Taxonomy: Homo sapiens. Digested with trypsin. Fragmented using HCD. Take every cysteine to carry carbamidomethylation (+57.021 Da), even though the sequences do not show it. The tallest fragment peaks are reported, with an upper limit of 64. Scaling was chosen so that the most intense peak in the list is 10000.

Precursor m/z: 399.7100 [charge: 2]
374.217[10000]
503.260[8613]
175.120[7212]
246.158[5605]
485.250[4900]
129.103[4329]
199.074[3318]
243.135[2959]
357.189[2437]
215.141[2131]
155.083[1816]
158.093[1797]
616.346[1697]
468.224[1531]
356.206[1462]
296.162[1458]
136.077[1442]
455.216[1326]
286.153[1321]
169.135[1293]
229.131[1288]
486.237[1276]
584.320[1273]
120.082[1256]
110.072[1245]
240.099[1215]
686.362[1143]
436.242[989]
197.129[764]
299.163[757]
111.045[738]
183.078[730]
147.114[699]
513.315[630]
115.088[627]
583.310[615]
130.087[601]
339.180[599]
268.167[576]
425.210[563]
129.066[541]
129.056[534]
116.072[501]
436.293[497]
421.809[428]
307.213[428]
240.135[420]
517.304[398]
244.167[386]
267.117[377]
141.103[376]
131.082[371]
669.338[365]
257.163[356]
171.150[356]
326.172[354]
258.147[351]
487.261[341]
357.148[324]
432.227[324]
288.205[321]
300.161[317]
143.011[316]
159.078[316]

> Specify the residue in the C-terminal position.
It is arginine (R).

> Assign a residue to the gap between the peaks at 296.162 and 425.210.
gap=129.048; residue=glutamate (E); residue mass=129.043

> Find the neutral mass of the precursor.
The calculation (m/z − 1.00728) × 2 returns 797.405 Da.

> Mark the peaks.
155.083	a2
158.093	y1-NH3
175.120	y1
183.078	b2
215.141	internal LE-CO
229.131	y2-NH3
243.135	internal LE
246.158	y2
268.167	a3
296.162	b3
300.161	y5-NH3++
356.206	y3-H2O
357.189	y3-NH3
374.217	y3
425.210	b4
485.250	y4-H2O
486.237	y4-NH3
503.260	y4
616.346	y5

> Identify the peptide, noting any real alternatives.
[-17.0265]-QALEQAR (98%)

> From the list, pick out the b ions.
b2, b3 and b4.

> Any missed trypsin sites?
No missed cleavages.

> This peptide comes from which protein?
Small ribosomal subunit protein mS26 (MRPS26, Q9BYN8), residues 135 to 141.

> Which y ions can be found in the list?
y1, y2, y3, y4 and y5.